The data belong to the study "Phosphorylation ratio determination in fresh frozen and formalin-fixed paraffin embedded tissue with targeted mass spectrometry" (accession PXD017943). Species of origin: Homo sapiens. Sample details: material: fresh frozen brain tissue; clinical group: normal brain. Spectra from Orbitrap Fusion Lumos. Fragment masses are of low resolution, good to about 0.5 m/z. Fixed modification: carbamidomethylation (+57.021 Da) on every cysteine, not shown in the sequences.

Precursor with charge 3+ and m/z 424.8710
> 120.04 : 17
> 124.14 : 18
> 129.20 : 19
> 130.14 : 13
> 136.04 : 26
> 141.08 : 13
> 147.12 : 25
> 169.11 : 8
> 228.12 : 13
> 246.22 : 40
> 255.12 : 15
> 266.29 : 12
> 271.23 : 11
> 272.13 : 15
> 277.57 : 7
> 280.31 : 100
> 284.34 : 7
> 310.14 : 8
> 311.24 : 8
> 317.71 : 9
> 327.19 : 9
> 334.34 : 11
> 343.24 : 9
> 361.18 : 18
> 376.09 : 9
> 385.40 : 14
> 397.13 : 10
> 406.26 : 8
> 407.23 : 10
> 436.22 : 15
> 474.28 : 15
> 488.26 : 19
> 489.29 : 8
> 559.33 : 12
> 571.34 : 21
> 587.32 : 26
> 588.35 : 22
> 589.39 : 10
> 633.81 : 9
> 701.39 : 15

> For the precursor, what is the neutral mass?
1271.591 Da [(m/z − 1.00728) × 3].

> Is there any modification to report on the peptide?
Yes, this peptide carries phosphorylation on S4.

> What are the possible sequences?
DRFS(+79.97)VNLDVK (prob. 99%)

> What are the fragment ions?
246.22 -> y_2 | 587.32 -> b_5-H3PO4 | 147.12 -> y_1 | 488.26 -> b_4-H3PO4 | 361.18 -> y_3 | 120.04 -> immonium F | 272.13 -> b_2 | 474.28 -> y_4 | 255.12 -> b_2-NH3 | 228.12 -> y_2-H2O | 343.24 -> b_5^2 or y_3-H2O

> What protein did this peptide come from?
Alpha-crystallin B chain (CRYAB, P02511), residues 73 to 82.

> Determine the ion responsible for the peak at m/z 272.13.
m/z 272.13 represents b_2, namely the first 2 residues (DR), charge 1+.